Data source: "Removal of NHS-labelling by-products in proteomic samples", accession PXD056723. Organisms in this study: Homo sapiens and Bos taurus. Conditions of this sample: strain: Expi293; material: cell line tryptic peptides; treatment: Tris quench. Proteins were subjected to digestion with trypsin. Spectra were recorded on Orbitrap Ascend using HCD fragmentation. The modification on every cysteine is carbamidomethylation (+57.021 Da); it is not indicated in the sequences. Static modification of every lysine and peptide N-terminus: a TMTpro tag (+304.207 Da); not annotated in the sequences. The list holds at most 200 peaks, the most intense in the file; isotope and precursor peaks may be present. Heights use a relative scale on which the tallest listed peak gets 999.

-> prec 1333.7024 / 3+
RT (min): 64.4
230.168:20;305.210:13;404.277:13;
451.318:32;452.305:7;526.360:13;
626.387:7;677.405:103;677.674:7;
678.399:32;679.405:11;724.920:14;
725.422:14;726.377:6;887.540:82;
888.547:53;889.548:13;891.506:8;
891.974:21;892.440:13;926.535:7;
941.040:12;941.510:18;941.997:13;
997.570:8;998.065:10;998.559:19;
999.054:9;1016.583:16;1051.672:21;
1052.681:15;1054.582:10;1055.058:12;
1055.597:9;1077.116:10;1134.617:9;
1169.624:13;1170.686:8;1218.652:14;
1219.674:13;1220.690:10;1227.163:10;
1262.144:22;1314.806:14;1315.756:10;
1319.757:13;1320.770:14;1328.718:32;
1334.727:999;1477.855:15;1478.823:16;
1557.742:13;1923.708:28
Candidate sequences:
- VGGTKPAGGDFGEVLNSAANASATTTEPLPEK (90%)
Modified residues: only the fixed ones
Theoretical neutral mass: 3998.1418 Da
Intensity explained: 24%
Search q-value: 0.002
Protein match: Tumor protein D52 (TPD52, P55327)
Species: Homo sapiens
Measured neutral mass: 3998.085 Da
Assignments:
404.28: b1
451.32: y1
677.41: y3
724.92: b10(2+)
725.42: b10(2+) 13C
887.54: y5
888.55: y5 13C
889.55: y5 13C2
941.04: b14(2+)
997.57: b15(2+)
998.07: b15(2+) 13C
998.56: b15(2+) 13C2
999.05: b15(2+) 13C3
1016.58: y6
1051.67: b5
1052.68: b5 13C
1054.58: b16(2+)
1319.76: y9
1320.77: y9 13C